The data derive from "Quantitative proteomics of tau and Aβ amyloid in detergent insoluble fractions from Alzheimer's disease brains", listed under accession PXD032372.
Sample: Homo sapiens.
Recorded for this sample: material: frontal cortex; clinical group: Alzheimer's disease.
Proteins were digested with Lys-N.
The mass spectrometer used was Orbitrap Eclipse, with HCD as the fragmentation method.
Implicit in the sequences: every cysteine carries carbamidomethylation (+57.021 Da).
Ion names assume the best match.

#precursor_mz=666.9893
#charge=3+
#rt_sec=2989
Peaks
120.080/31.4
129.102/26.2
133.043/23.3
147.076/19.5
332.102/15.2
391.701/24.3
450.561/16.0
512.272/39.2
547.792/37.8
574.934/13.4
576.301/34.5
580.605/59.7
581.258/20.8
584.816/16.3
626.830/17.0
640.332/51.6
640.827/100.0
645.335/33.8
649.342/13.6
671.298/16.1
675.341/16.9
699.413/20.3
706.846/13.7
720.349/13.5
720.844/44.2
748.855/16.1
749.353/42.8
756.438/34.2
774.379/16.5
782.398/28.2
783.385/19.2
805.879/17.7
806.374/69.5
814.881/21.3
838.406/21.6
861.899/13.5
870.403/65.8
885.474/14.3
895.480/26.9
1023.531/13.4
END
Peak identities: 147.076 y2; 645.335 b5; 782.398 b6; 391.701 b6^2; 895.480 b7; 1023.531 b8; 512.272 b8^2; 547.792 b9^2; 576.301 b10^2; 640.332 b11^2; 720.349 b12^2; 748.855 b13^2; 806.374 b14^2; 870.403 b15^2; 861.899 b15-NH3^2; 133.043 C(cam) immonium
Top hit: M(+15.99)REIVHIQAGQCGN(+0.98)QIGA (65%); or M(+15.99)REIVHIQAGQCGNQ(+0.98)IGA (15%); or M(+15.99)REIVHIQAGQ(+0.98)CGNQIGA (5%); or M(+15.99)REIVHLQAGQ(+0.98)CGNQIGA (5%)
Observed mass: 1997.946 Da